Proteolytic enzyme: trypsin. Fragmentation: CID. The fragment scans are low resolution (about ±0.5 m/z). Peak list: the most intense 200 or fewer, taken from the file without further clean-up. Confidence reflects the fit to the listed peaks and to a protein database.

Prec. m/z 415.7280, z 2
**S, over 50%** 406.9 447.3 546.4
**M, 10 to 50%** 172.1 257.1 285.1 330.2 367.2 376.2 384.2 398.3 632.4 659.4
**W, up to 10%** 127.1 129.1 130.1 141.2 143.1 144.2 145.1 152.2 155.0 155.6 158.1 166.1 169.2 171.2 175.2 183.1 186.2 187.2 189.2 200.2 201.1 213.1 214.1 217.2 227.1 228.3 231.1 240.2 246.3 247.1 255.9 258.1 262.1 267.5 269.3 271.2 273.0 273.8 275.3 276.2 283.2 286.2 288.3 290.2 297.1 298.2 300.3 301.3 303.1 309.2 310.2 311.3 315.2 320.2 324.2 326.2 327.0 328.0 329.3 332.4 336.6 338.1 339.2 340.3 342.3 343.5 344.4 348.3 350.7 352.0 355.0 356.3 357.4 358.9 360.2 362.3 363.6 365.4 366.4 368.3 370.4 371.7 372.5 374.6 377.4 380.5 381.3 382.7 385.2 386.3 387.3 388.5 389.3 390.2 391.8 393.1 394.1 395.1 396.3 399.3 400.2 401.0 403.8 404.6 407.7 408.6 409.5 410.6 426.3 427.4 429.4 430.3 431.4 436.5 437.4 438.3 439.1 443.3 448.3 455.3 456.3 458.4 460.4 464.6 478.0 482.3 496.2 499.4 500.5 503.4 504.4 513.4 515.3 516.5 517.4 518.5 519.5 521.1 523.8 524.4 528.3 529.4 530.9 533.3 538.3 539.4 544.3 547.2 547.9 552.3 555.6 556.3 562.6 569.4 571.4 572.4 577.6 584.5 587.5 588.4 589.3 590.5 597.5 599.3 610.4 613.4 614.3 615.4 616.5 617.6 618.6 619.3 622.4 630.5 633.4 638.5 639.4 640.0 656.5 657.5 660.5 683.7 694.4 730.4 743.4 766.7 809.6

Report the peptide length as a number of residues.
8 residues.

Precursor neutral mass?
Subtract 1.00728 from the m/z and multiply the result by 2: 829.441 Da.

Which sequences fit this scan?
GNIVANSR, probability 99%

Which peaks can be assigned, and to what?
546.4: y5 | 447.3: y4 | 406.9: prec-H2O^2+ | 285.1: b3 | 384.2: b4 | 659.4: y6 | 172.1: b2 | 376.2: y3 | 257.1: a3 | 367.2: b4-NH3 | 330.2: y6^2+ | 455.3: b5 | 356.3: a4 | 547.2: y5 13C | 438.3: b5-NH3 | 262.1: y2 | 569.4: b6 | 448.3: y4 13C | 385.2: b4 13C | 660.5: y6 13C | 377.4: y3 13C | 368.3: b4-NH3 13C | 456.3: b5 13C

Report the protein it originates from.
TldD protein (SAMN02745229_01034, A0A1M5WJA1, Butyrivibrio fibrisolvens), residues 36 to 43.